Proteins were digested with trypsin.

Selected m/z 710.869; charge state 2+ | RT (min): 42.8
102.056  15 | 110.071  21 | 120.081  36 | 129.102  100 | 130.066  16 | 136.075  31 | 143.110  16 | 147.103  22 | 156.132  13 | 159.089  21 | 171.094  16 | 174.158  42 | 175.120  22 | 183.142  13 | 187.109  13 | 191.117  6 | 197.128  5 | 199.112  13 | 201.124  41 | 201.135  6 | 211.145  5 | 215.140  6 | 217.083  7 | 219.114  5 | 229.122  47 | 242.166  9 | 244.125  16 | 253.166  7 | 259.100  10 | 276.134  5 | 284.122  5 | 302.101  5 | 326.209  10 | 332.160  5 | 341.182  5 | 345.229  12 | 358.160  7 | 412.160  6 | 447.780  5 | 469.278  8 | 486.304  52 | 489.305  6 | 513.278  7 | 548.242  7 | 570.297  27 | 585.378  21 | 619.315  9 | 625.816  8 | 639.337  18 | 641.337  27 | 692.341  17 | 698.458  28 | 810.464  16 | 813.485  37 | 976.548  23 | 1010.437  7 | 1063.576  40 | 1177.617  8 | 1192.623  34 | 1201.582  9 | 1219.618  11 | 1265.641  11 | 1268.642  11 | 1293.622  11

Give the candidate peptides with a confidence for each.
VEESYDLVPTLR (0.99)

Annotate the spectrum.
102.056: imm E
136.075: imm Y
175.120: y1
201.124: a2
229.122: b2
358.160: b3
469.278: y4-17
486.304: y4
585.378: y5
698.458: y6
813.485: y7
976.548: y8
1063.576: y9
1192.623: y10

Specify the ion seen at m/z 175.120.
m/z 175.120: y1, the last residue (R), charge 1+.

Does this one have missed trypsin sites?
Missed cleavages: none.

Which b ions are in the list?
b2 and b3.

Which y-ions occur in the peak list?
y1, y4, y5, y6, y7, y8, y9 and y10.